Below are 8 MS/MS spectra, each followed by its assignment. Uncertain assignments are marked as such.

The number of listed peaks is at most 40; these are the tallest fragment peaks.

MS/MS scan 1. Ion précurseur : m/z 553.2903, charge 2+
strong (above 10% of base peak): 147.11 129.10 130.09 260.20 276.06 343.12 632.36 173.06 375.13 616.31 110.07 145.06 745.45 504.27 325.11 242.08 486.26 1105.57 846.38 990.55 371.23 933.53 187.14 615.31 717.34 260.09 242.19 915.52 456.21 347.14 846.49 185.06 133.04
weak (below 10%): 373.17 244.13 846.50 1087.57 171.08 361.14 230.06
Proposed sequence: DGSTIKDEIK
Est. probability: 99%
Could also be: nothing close
Formula: C46H80N12O19; Monoisotopic mass: 1104.5663 Da; Precursor mass error: -0.2 ppm; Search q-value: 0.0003
Annotated peaks: y1 147.11, y2 260.20, y4 504.27, y5 632.36, y6 745.45, y7 846.49, y8 933.53, y9 990.55, b2 173.06, b3 260.09, b4 361.14, b7 717.34, b8 846.38, y1-H2O 129.10, y1-NH3 130.09, y2-H2O 242.19, y3-H2O 371.23, y4-H2O 486.26, y8-H2O 915.52, b3-H2O 242.08, b4-H2O 343.12, b5-H2O 456.21, a2 145.06, prec 1105.57, internal KD 244.13, internal KDE 373.17

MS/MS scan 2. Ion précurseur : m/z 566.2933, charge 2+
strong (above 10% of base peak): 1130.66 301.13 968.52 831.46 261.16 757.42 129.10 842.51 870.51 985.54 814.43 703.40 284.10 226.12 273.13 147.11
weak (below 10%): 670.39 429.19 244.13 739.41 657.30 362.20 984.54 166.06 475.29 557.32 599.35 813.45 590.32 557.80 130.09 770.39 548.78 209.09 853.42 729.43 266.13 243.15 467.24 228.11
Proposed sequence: YHQLDITNK
Est. probability: 99%
Could also be: nothing close
Formula: C50H78N14O16; Monoisotopic mass: 1130.5720 Da; Precursor mass error: +0.0 ppm; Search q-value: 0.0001; Source protein: carbonyl reductase (NADPH) (LOC113497936, A0A7E5VYY2)
Annotated peaks: y1 147.11, y2 261.16, y3 362.20, y4 475.29, y5 590.32, y6 703.40, y7 831.46, y8 968.52, b2 301.13, b3 429.19, b5 657.30, b6 770.39, y1-H2O 129.10, y1-NH3 130.09, y2-H2O 243.15, y2-NH3 244.13, y7-H2O 813.45, y7-NH3 814.43, b7-H2O 853.42, a2 273.13, internal HQ 266.13

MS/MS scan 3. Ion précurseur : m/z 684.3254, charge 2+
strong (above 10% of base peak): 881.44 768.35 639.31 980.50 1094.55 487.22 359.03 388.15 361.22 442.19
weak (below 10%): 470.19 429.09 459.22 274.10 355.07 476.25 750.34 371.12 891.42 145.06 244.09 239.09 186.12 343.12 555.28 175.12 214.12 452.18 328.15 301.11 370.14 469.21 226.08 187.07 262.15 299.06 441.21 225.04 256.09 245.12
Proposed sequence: SGENVIEYDVSR
Est. probability: 99%
Could also be: nothing close
Formula: C57H90N16O23; Monoisotopic mass: 1366.6365 Da; Precursor mass error: -0.2 ppm; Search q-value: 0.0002
Annotated peaks: y1 175.12, y2 262.15, y3 361.22, y4 476.25, y5 639.31, y6 768.35, y7 881.44, y8 980.50, y9 1094.55, b2 145.06, b3 274.10, b4 388.15, b5 487.22, y2-NH3 245.12, y4-NH3 459.22, y6-H2O 750.34, b3-H2O 256.09, b4-H2O 370.14, b4-NH3 371.12, b5-H2O 469.21, b5-NH3 470.19, internal NV-CO 186.12, internal GE 187.07, internal NV 214.12, internal EN-H2O 226.08, internal EN 244.09, internal GEN 301.11

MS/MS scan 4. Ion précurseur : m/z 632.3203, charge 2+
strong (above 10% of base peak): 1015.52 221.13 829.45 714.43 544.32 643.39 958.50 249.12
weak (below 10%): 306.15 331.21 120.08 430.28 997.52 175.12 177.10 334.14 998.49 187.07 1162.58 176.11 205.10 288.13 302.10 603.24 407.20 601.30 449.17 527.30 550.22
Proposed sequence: TFGEDAVNVGVR
Est. probability: 99%
Could also be: nothing close
Formula: C54H86N16O19; Monoisotopic mass: 1262.6255 Da; Precursor mass error: +0.4 ppm; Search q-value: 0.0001; Source protein: Hypoxia up-regulated protein 1 (LOC113508064, A0A7E5X2D5)
Annotated peaks: y1 175.12, y3 331.21, y4 430.28, y5 544.32, y6 643.39, y7 714.43, y8 829.45, y9 958.50, y10 1015.52, y11 1162.58, b2 249.12, b3 306.15, b5 550.22, y5-NH3 527.30, y10-H2O 997.52, y10-NH3 998.49, b3-H2O 288.13, b6-H2O 603.24, a2 221.13, internal FG-CO 177.10, internal GE 187.07, internal FG 205.10, internal GED 302.10, internal FGE 334.14, internal FGED 449.17, immonium F 120.08

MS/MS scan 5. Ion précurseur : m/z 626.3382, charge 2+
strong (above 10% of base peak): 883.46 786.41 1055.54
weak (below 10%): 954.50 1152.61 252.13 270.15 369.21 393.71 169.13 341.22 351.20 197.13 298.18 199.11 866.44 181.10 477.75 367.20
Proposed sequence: VPTAPPATGTPSR
Est. probability: 90%
Could also be: nothing close
Formula: C54H90N16O18; Monoisotopic mass: 1250.6619 Da; Precursor mass error: -0.0 ppm; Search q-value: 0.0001; Source protein: Kinesin-like protein KIF20B isoform X1 (LOC113499871, A0A7E5W7P1)
Annotated peaks: y8 786.41, y8^2 393.71, y9 883.46, y10 954.50, y10^2 477.75, y11 1055.54, y12 1152.61, b2 197.13, b3 298.18, b4 369.21, y9-NH3 866.44, b4-H2O 351.20, a2 169.13, a4 341.22, internal PT-H2O 181.10, internal PT 199.11, internal PTA-H2O 252.13, internal PTA 270.15, internal PTAP 367.20

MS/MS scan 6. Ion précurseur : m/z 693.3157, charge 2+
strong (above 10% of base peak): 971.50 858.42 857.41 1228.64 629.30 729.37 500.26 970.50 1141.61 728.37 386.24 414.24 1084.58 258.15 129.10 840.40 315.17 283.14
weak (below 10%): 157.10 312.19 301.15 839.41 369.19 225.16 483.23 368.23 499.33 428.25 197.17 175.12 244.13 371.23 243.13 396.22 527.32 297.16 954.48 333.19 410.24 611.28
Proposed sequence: QSDSETLEYWK
Est. probability: 60%
Could also be: something unlisted - 40%
Annotated peaks: y2 333.19, y1-H2O 129.10

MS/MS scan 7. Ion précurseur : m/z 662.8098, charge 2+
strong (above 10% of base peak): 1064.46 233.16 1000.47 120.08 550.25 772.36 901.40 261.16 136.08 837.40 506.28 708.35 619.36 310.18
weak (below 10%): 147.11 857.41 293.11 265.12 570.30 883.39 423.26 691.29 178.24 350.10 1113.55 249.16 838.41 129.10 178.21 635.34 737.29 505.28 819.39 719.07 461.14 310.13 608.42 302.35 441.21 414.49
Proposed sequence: FIYESDM(+15.99)LYK
Est. probability: 99%
Could also be: nothing close
Formula: C62H89N11O19S; Monoisotopic mass: 1323.6057 Da; Precursor mass error: -0.5 ppm; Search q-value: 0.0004; Source protein: Nicotinamide-nucleotide adenylyltransferase (LOC113495149, A0A7E5VMK7)
Annotated peaks: y1 147.11, y2 310.18, y3 423.26, y4 570.30, y6 772.36, y7 901.40, y8 1064.46, b2 261.16, y1-H2O 129.10, y6-CH4SO 708.35, y7-CH4SO 837.40, y7-H2O 883.39, y8-CH4SO 1000.47, y9-CH4SO 1113.55, a2 233.16, internal YE-CO 265.12, internal YE 293.11, internal SDM(+15.99) 350.10, immonium F 120.08, immonium Y 136.08

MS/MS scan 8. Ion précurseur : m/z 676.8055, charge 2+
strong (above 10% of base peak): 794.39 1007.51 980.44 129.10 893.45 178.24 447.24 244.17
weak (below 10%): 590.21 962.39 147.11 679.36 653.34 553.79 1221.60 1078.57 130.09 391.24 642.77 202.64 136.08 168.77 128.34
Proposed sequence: DEKPDDFDIMK
Est. probability: 90%
Could also be: nothing close
Formula: C58H89N13O22S; Monoisotopic mass: 1351.5966 Da; Precursor mass error: -0.1 ppm; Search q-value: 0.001; Source protein: Protein MIX23 (LOC113500741, A0A7E5W9W2)
Annotated peaks: y1 147.11, y3 391.24, y5 653.34, y8 980.44, b8 962.39, y1-H2O 129.10, y1-NH3 130.09, internal PDDFD 590.21

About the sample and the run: Organisms in this study: Spodoptera frugiperda and Trichoplusia ni. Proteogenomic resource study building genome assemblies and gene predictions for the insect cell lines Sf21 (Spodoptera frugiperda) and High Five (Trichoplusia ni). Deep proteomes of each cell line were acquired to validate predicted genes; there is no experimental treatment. Proteins were proteolysed with trypsin. Processing: isotope clusters collapsed and converted to charge 1; other peaks left as measured.